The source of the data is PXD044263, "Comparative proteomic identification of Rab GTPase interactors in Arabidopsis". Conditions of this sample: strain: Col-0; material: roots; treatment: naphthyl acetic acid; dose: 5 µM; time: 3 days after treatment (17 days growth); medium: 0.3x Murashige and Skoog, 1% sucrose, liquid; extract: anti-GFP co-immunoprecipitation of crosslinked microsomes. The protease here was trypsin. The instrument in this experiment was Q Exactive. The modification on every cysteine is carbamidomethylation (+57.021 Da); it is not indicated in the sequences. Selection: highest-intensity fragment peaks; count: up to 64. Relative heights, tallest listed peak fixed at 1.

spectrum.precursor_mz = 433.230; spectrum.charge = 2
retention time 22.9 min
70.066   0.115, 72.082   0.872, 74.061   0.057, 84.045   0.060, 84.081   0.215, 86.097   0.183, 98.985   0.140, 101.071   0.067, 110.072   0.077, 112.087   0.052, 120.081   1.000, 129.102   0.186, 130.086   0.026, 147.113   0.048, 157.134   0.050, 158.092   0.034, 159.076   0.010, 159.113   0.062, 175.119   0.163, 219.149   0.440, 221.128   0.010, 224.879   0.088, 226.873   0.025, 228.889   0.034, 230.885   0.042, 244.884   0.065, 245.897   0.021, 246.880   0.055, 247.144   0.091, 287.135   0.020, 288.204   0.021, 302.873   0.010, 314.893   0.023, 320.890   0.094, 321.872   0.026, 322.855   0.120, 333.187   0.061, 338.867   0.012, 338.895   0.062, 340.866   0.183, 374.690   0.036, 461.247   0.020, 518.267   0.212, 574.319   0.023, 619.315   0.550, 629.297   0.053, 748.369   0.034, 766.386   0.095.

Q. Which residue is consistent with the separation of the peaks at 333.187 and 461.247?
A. Observed difference: 128.060. Matching residue: glutamine (Q). Residue mass: 128.059.

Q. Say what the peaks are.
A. y1 = 175.119, y3 = 333.187, y4 = 461.247, y5 = 518.267, y6 = 619.315, y7 = 766.386, b2 = 247.144, y1-NH3 = 158.092, y7-H2O = 748.369, y7-H2O²⁺ = 374.690, a2 = 219.149, int TG = 159.076, int TGQ = 287.135, Imm-V = 72.082, Imm-T = 74.061, Imm-Q-NH3 = 84.045, Imm-Q = 101.071, Imm-R-NH3 = 112.087, Imm-F = 120.081

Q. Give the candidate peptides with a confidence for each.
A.
- VFTGQASR: 0.99

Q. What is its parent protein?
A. DUF2062 domain-containing protein (At1g33490, A0A654EF19), residues 113 to 120 (shared; other genes: 1).

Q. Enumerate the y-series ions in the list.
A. y1, y3, y4, y5, y6 and y7.